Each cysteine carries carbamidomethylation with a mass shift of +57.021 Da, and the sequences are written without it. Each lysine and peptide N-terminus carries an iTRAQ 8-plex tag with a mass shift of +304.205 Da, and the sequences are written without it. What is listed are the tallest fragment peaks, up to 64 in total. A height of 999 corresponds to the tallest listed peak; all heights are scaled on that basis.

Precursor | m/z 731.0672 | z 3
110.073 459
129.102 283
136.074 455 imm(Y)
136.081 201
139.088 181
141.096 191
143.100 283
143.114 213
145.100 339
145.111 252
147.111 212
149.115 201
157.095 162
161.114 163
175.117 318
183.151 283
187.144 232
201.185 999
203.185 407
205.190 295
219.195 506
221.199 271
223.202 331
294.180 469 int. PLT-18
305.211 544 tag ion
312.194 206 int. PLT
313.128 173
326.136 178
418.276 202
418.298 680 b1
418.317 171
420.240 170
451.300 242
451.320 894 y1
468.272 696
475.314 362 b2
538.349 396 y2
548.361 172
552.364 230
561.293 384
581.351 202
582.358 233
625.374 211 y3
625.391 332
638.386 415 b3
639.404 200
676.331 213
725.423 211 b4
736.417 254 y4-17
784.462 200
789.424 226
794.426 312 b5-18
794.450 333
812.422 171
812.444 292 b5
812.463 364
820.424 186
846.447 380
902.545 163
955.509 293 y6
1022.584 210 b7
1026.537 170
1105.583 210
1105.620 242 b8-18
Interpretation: IGYSSPLTLSDQSSK (prob. 0.99)
Modified residues: only the fixed ones | Molecular formula: C82[13C]14H159N23[15N]2O32 | Matched intensity: 33% | Cleavages seen: 10 of 14 | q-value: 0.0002 | Protein match: long-chain-fatty-acid--CoA ligase (ACSL4, A0ABI7XE63) | Residues whose order the peaks leave open: P6-L7, T8-L9, S10-Q12

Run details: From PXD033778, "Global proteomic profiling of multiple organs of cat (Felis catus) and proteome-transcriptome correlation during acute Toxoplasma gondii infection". Sample species: Felis catus. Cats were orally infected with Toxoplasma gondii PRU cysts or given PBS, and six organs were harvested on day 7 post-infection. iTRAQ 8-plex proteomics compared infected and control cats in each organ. Experimental condition: time: 7 days post-infection. For digestion, trypsin was used. Mass spectrometer: TripleTOF 5600.